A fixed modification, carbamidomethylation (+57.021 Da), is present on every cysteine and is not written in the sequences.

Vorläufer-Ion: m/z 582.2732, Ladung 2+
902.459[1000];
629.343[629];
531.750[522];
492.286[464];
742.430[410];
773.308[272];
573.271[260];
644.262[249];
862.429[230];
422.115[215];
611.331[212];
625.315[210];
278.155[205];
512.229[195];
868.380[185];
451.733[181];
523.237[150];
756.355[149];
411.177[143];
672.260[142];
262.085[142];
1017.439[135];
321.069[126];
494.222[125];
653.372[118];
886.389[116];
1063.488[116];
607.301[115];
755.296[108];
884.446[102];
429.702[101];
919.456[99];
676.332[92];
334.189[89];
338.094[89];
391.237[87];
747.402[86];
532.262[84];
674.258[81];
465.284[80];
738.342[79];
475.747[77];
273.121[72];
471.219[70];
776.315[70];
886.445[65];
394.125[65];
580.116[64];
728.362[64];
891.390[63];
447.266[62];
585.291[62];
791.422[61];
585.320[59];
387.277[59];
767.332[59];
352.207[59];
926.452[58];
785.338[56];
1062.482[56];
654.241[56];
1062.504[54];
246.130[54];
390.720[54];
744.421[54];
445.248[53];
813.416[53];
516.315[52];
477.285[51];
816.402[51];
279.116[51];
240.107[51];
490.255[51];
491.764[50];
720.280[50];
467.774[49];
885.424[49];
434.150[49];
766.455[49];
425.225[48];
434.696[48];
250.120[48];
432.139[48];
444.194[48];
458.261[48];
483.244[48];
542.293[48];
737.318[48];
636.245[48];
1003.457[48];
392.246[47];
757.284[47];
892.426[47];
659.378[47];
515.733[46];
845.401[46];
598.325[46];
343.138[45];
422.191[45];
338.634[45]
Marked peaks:
278.16  y2 +MK
391.24  y3 +L
492.29  y4 +T
629.34  y5 +H
742.43  y6 +I
902.46  y7 +C
451.73  y7^2
1062.48  y8 +C
531.75  y8^2
262.09  b2 +TC
422.12  b3 +C
672.26  b5 +IH
773.31  b6 +T
886.39  b7 +L
1017.44  b8 +M
611.33  y5-18
884.45  y7-18
885.42  y7-17
523.24  y8-17^2
654.24  b5-18
755.30  b6-18
868.38  b7-18
434.70  b7-18^2
394.13  a3
644.26  a5
573.27  prec-18^2
321.07  int. CC
434.15  int. CCI
465.28  int. IHTL
512.23  int. CIHT
Candidate: TCCIHTLMK
Est. probability: 0.99
Modifications: only the fixed ones; Molecular formula: C47H82N14O14S3; Cleavages seen: 8 of 8; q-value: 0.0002; Order not shown by the fragments: none

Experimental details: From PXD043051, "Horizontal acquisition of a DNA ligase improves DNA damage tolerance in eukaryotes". The biological source of the sample is Adineta vaga. Recorded for this sample: material: whole animal soluble protein extract. The peptides come from proteins digested with trypsin. Spectra were acquired on timsTOF Pro.